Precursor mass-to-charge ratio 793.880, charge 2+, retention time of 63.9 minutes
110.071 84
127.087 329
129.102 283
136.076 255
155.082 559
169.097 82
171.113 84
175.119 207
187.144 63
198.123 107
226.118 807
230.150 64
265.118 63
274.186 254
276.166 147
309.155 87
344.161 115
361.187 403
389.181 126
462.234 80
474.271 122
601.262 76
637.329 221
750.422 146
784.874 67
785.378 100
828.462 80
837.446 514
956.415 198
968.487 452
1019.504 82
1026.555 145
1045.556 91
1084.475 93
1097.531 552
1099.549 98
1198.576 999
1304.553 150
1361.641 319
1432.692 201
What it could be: {"GPAYTEMSLYAEVR": "99%"}
Chemical formula: C70H107N17O23S
Calculated monoisotopic mass: 1585.7446 Da
Backbone bonds with an ion: 11 of 13
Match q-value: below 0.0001
Protein: Quinone-dependent D-lactate dehydrogenase (dld, A1B668)
Residues whose order the peaks leave open: G1-P2, A11-E12
Peak annotations:
  127.087 a(2)
  136.076 immonium Y
  155.082 b(2)
  169.097 internal PA
  175.119 y(1)
  198.123 a(3)
  226.118 b(3)
  265.118 internal YT
  274.186 y(2)
  361.187 a(4)
  389.181 b(4)
  474.271 y(4)
  601.262 b(6)-H2O
  637.329 y(5)
  750.422 y(6)
  784.874 precursor-H2O^2
  785.378 precursor-H2O^2+i
  837.446 y(7)
  968.487 y(8)
  1097.531 y(9)
  1198.576 y(10)
  1361.641 y(11)

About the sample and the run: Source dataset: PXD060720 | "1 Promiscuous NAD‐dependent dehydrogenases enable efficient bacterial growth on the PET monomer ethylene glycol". The sample analysed here came from Paracoccus denitrificans SD1. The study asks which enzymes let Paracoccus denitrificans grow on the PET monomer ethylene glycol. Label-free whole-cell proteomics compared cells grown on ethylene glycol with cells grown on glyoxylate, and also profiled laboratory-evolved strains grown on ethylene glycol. Experimental condition: material: cells. The proteins were cleaved with trypsin. Acquired on Orbitrap Exploris 480 with HCD.